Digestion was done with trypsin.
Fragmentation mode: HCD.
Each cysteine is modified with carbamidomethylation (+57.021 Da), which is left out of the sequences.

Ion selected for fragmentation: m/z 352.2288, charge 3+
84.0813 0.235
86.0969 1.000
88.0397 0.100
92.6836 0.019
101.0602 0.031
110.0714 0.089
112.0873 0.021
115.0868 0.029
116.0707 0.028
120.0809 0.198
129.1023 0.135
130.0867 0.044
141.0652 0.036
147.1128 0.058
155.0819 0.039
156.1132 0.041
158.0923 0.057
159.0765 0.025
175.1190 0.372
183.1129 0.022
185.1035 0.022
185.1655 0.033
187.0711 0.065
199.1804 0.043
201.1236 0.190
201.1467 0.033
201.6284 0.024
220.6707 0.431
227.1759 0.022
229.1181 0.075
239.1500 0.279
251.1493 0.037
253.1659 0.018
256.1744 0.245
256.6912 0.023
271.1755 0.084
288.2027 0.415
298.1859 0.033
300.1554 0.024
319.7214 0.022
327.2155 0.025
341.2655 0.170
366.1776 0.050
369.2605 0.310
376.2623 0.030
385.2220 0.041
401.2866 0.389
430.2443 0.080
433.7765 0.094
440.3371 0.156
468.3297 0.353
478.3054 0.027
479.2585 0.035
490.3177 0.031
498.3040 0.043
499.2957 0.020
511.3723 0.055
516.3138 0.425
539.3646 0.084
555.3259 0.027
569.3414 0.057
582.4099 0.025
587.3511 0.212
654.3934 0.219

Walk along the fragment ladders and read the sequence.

The precursor appears at m/z 352.2288 with charge 3+; its neutral mass is 1053.665 Da.

y series (read from the C-terminus; start 19.018, water plus a proton):
y1 175.1190: +156.1012 = R
y2 288.2027: +113.0837 = L/I
y3 401.2866: +113.0839 = L/I
y4 516.3138: +115.0272 = D
y5 587.3511: +71.0373 = A
Difference between MH+ and the last y ion: 467.32 = an open gap

b fragments, read from the N-terminus, starting with one proton (1.007):
b2 256.1744: +255.1671 = maybe R + V; order not shown
b3 369.2605: +113.0861 = L/I
b4 468.3297: +99.0692 = V
b5 539.3646: +71.0349 = A
b6 654.3934: +115.0288 = D
Last b ion to MH+ minus water: 382.27 = an open gap

So far the sequence reads [gap 255.1671]LVADLLR, with masses in place of the unread parts. L is written for L/I.

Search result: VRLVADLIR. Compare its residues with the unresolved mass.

VR accounts for the 255.1671 gap (calc. 255.170).
The whole peptide comes to 1053.666 Da, against 1053.665 measured.

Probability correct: 0.99
Interpreted peaks: 86.0969 [L/I immonium] | 88.0397 [D immonium] | 112.0873 [R-NH3 immonium] | 120.0809 [b2-NH3²⁺] | 158.0923 [y1-NH3] | 159.0765 [int AD-CO] | 175.1190 [y1] | 187.0711 [int AD] | 199.1804 [int LI-CO] | 201.1236 [int DL-CO] | 201.1467 [y3²⁺] | 227.1759 [int LI] | 229.1181 [int DL] | 239.1500 [b2-NH3] | 256.1744 [b2] | 271.1755 [y2-NH3] | 288.2027 [y2] | 300.1554 [int ADL] | 341.2655 [a3] | 369.2605 [b3] | 401.2866 [y3] | 440.3371 [a4] | 468.3297 [b4] | 478.3054 [y8²⁺] | 498.3040 [y4-H2O] | 511.3723 [a5] | 516.3138 [y4] | 539.3646 [b5] | 569.3414 [y5-H2O] | 587.3511 [y5] | 654.3934 [b6]